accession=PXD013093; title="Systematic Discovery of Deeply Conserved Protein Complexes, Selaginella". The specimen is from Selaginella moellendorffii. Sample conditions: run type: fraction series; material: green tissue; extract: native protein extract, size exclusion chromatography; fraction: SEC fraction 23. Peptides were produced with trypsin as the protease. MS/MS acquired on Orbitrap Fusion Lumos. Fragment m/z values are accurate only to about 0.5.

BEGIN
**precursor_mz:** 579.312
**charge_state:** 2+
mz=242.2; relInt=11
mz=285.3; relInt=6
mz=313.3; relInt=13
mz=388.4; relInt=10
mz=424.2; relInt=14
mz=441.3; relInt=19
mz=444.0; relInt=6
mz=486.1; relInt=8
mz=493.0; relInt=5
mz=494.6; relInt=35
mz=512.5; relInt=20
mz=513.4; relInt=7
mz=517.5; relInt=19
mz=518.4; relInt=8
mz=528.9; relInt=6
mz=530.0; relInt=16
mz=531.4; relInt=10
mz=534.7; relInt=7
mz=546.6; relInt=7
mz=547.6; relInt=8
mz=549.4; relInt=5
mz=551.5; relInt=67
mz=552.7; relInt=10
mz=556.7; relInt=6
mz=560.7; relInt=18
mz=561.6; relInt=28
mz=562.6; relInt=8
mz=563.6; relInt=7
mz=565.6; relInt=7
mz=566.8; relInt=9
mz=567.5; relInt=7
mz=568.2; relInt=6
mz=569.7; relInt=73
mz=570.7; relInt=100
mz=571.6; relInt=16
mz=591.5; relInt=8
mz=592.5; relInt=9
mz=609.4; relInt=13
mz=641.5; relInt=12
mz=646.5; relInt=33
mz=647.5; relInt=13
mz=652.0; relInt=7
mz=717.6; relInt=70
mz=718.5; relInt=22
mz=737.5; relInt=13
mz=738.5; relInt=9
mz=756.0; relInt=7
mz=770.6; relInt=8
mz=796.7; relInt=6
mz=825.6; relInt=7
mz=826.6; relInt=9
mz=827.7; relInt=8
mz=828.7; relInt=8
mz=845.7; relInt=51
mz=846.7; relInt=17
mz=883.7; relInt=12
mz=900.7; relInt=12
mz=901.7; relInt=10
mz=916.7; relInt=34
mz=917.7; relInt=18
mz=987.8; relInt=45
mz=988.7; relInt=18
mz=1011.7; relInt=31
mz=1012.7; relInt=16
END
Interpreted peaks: 570.7: parent-H2O²⁺ | 717.6: y6 | 845.7: y7 | 987.8: y9 | 494.6: y9²⁺ | 916.7: y8 | 646.5: y5 | 1011.7: b10 | 718.5: y6 isotope | 512.5: b6 | 517.5: y4 | 441.3: b5 | 917.7: y8 isotope | 988.7: y9 isotope | 846.7: y7 isotope | 530.0: y10²⁺ | 1012.7: b10 isotope | 647.5: y5 isotope | 313.3: b4 | 883.7: b9 | 641.5: b7 | 242.2: b3 | 388.4: y3 | 770.6: b8 | 518.4: y4 isotope | 513.4: b6 isotope | 285.3: a4
Assignment: VAAAQAEELQK
Estimated confidence: confident, 99%
Calculated monoisotopic mass: 1156.6088 Da
Cleavages seen: 10 of 10
Precursor neutral mass: 1156.609 Da
Order not fixed by the main ion series: none